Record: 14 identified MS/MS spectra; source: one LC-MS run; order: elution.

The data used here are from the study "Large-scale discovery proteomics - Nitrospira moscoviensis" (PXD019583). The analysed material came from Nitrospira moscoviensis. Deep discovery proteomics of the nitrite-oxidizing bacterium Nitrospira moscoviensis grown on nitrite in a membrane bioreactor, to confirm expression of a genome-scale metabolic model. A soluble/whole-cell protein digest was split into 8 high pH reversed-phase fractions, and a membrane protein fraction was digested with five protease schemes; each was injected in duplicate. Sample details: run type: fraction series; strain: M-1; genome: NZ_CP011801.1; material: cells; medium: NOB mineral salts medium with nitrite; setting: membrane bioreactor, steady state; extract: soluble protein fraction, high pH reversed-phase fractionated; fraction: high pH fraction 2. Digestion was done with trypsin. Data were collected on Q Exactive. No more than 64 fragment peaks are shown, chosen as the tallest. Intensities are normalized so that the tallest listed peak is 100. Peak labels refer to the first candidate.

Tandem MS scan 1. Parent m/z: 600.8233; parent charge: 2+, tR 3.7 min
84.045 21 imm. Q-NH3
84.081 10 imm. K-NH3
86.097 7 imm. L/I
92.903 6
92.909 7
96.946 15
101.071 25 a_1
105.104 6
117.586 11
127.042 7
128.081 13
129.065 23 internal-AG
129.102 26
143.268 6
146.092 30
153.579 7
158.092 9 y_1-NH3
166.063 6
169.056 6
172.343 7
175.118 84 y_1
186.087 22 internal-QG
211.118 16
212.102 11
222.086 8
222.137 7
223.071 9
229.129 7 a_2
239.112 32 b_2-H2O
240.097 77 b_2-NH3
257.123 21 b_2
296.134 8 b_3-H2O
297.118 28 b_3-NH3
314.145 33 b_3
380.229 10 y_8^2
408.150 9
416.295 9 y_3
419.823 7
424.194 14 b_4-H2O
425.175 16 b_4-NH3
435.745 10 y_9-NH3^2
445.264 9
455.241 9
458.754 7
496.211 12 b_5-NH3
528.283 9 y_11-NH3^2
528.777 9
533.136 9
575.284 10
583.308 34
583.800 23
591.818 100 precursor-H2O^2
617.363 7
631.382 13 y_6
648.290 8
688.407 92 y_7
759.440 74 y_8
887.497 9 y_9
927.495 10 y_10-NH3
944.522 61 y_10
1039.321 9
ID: QQGQAGGTGLKR
Conf.: confident
Stretches of unproven order: G7-G9, L10-K11

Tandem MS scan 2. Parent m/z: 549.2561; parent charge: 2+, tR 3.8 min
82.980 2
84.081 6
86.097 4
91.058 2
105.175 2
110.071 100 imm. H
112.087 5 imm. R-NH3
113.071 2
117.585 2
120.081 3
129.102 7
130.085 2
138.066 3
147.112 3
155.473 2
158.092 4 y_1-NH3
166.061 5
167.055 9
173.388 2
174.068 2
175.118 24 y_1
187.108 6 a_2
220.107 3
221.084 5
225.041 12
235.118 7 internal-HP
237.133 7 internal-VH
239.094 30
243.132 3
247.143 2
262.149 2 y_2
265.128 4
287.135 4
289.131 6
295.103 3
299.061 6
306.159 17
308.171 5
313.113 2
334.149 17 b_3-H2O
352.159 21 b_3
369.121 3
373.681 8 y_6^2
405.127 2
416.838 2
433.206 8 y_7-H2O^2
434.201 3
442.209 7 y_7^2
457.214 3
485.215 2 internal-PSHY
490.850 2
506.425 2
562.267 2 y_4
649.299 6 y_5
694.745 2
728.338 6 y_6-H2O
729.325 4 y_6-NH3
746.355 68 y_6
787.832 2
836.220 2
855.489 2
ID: DVHPSHYSR
Conf.: confident
Stretches of unproven order: D1-V2, H6-Y7

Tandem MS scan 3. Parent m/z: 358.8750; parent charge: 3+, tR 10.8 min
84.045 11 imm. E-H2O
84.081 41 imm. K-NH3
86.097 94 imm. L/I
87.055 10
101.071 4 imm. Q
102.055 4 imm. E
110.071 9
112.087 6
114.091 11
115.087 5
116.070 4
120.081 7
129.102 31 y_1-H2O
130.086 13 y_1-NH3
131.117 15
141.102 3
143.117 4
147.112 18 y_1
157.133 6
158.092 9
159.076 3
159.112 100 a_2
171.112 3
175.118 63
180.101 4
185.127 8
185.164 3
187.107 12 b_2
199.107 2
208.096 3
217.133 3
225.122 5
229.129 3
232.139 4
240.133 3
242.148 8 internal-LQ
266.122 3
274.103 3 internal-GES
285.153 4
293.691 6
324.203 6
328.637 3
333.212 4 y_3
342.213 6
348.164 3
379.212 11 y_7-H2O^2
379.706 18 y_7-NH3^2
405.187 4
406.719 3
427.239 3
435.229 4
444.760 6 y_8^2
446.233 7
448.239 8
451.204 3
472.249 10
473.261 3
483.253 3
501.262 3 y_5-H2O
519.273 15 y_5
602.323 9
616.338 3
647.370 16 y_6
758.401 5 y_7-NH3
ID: SVLQKGESVK
Conf.: confident
Stretches of unproven order: S1-V2, L3-Q4, G6-E7, S8-V9

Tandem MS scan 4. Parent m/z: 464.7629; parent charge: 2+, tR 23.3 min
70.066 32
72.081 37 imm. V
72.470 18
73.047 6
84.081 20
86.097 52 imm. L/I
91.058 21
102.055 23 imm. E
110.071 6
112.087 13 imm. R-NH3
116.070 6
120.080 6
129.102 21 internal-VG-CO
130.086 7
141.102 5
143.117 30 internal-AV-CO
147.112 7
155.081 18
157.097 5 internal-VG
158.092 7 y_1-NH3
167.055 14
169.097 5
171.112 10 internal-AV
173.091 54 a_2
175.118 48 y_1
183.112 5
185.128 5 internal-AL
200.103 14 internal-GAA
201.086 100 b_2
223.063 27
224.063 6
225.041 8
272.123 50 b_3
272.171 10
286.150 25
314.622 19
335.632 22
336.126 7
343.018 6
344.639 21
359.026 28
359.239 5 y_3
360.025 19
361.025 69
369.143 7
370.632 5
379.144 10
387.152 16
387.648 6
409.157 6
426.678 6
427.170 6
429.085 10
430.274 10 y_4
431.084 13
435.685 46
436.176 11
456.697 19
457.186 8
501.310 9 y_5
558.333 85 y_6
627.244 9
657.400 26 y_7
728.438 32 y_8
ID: AEAVGAALAR
Conf.: confident
Stretches of unproven order: A1-E2, L8-A9

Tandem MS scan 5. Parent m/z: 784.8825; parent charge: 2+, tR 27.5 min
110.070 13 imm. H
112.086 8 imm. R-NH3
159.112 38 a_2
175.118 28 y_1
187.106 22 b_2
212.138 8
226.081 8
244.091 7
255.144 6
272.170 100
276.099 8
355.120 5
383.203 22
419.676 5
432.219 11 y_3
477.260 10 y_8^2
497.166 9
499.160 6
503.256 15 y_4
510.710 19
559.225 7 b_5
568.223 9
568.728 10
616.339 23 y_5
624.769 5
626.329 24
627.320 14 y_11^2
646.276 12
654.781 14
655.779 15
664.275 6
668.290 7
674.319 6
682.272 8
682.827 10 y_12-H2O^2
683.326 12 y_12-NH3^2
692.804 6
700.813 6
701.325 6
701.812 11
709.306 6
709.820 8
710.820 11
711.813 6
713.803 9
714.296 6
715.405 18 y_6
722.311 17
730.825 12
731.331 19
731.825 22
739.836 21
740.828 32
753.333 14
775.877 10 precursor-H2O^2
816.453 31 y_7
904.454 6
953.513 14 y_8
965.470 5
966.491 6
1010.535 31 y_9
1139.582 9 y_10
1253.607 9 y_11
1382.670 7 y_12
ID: SVENEGHTVLAQER
Conf.: confident
Stretches of unproven order: S1-V2, Q12-E13

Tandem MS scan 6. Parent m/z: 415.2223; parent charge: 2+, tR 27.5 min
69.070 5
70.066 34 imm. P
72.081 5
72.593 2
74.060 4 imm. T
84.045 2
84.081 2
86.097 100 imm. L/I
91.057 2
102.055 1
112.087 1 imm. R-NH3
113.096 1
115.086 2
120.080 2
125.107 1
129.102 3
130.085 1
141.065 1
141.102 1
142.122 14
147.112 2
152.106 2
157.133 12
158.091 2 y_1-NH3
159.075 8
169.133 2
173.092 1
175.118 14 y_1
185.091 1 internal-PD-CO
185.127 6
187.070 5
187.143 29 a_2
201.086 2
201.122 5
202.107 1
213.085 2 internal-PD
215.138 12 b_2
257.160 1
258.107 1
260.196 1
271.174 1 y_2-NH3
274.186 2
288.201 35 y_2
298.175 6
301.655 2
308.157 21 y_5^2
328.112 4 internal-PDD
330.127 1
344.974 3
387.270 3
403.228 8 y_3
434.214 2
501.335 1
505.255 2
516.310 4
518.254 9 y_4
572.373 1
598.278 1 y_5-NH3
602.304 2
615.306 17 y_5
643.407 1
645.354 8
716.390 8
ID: ITPDDLR
Conf.: confident
Stretches of unproven order: I1-T2
Another precursor seems to contribute: LAEEVLR (2+), giving 185.127 [b_2], 387.270 [y_3], 516.310 [y_4], 645.354 [y_5], 716.390 [y_6]

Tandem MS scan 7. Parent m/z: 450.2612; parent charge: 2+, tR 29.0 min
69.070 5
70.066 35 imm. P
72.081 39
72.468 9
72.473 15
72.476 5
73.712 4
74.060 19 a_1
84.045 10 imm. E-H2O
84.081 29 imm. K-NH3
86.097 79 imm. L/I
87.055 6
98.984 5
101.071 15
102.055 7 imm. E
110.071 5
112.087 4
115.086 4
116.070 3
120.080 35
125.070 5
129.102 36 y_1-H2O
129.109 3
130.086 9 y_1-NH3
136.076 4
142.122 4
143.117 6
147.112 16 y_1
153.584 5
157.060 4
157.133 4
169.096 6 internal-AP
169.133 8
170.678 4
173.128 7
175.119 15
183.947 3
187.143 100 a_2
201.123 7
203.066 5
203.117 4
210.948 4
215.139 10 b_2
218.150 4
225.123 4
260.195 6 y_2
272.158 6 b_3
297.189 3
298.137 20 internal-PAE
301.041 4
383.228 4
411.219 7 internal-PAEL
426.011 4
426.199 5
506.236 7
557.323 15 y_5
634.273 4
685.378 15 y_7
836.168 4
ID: TLGAPAELK
Conf.: confident
Stretches of unproven order: T1-L2, P5-E7

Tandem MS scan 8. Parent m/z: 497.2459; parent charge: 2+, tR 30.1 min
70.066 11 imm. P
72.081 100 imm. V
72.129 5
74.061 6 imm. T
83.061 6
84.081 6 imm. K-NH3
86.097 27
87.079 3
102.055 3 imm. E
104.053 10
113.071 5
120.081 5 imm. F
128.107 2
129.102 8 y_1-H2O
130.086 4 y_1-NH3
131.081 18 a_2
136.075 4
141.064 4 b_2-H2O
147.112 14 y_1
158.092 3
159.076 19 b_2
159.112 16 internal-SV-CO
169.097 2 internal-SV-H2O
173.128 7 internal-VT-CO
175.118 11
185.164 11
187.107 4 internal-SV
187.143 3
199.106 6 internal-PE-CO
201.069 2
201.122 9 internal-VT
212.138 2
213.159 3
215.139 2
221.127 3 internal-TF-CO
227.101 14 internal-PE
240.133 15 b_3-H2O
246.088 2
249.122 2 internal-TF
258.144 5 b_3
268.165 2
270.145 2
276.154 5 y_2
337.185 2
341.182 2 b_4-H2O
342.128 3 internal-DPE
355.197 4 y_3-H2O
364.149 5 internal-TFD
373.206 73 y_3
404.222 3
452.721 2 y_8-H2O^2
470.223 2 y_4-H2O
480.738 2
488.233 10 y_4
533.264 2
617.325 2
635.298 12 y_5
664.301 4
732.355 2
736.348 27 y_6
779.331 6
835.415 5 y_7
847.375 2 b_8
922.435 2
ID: ASVTFDPEK
Conf.: confident
Stretches of unproven order: A1-S2

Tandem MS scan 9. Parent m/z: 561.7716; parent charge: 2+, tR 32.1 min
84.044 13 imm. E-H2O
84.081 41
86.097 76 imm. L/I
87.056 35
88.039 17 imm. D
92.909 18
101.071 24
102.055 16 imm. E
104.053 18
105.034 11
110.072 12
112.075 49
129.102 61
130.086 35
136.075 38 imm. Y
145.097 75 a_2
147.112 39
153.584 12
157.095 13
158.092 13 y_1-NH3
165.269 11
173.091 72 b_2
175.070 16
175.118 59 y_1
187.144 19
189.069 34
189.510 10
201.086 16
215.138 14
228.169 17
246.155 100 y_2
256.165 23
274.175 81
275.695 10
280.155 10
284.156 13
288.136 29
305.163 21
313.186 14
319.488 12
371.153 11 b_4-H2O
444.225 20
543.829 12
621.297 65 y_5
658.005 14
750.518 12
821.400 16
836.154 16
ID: TAESLPYDAR
Conf.: confident
Stretches of unproven order: T1-A2, E3-L5, P6-D8

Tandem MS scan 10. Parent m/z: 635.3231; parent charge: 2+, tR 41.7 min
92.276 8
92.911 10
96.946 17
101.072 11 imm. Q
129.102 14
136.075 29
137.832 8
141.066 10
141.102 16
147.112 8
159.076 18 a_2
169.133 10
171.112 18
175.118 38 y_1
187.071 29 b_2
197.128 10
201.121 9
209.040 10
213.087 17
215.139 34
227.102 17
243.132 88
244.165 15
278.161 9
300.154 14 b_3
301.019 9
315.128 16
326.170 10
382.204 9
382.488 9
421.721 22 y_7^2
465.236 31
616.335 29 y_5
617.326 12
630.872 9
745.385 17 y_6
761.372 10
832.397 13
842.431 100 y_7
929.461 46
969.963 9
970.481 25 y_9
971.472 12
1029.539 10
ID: GELGAPELEQAR
Conf.: confident
Stretches of unproven order: G1-E2, G4-A5, L8-A11

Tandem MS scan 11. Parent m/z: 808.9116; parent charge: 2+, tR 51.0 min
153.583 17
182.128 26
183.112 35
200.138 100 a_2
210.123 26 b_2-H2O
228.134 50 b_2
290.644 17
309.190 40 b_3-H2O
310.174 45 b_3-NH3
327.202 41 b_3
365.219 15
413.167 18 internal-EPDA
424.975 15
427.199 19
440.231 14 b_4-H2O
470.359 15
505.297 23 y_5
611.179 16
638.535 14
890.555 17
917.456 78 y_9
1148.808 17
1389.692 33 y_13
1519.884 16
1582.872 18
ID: QVVMLEPDAESTAVK
Conf.: fairly confident
Stretches of unproven order: Q1-V2, M4-E6, P7-E10, S11-K15

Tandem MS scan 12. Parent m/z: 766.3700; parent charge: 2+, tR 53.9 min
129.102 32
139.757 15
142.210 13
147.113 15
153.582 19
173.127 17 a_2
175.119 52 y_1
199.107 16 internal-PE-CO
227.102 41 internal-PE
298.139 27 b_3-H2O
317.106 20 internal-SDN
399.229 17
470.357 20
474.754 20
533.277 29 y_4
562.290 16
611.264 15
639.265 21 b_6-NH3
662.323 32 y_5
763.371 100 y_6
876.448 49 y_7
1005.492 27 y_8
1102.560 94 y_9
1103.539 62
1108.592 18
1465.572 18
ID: LSDNPEITEMVQR
Conf.: confident
Stretches of unproven order: L1-N4, M10-Q12

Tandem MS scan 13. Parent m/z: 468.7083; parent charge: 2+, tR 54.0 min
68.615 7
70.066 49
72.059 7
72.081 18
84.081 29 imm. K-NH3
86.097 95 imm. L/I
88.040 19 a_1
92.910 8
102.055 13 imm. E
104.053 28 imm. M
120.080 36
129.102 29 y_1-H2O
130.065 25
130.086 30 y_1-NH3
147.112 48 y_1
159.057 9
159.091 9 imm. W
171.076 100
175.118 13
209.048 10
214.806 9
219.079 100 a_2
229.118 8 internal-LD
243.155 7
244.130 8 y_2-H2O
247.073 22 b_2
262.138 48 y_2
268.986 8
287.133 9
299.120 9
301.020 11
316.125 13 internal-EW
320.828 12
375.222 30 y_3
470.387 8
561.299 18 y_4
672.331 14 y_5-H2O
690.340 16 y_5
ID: DMEWLDK
Conf.: confident
Stretches of unproven order: D1-M2

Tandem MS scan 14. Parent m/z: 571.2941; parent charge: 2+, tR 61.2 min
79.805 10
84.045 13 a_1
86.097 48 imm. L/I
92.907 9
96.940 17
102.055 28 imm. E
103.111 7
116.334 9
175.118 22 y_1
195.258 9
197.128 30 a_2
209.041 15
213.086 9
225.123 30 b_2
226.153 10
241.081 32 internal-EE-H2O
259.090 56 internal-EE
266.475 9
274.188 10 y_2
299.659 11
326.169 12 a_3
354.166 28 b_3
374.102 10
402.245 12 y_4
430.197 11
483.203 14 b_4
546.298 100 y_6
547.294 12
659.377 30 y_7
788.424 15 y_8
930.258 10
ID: (pyro)-QLEEIGSGAVR
Conf.: confident
Stretches of unproven order: Q1-L2, G6-S7, G8-A9